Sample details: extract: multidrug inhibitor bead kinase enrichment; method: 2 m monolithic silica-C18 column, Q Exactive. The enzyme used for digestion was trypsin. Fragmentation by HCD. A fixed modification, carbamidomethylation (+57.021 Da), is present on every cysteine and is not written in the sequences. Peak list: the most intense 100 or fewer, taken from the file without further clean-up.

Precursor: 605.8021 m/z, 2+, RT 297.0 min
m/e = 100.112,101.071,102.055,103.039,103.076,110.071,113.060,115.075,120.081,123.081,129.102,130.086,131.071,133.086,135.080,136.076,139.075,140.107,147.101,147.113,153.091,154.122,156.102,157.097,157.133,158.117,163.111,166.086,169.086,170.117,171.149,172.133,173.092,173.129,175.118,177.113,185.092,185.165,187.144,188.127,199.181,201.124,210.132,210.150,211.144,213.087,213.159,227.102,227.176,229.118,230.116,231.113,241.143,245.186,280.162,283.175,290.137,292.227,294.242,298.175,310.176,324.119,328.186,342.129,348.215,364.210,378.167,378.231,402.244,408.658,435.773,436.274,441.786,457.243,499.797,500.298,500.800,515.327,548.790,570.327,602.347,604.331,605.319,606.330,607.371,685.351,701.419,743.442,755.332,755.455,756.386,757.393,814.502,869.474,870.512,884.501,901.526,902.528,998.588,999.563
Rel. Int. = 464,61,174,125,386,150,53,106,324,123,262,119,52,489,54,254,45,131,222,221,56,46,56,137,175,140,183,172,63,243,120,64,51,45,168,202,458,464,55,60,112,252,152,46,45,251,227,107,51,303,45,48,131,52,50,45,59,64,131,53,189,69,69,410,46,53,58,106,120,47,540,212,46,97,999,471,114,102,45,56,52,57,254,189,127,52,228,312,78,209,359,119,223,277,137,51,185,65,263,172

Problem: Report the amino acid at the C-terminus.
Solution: Lysine (K).

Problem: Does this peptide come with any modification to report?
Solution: None to report.

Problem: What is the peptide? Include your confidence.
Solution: DPEIADLFYK
Certainty: 0.99
Lower-ranked matches: none

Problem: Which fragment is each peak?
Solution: 102.06 [E immonium] | 120.08 [F immonium] | 129.10 [y1-H2O] | 130.09 [y1-NH3] | 136.08 [Y immonium] | 147.11 [y1] | 185.09 [a2] | 213.09 [b2] | 310.18 [y2] | 324.12 [b3-H2O] | 342.13 [b3] | 457.24 [y3] | 570.33 [y4] | 685.35 [y5] | 756.39 [y6] | 757.39 [y6 13C] | 869.47 [y7]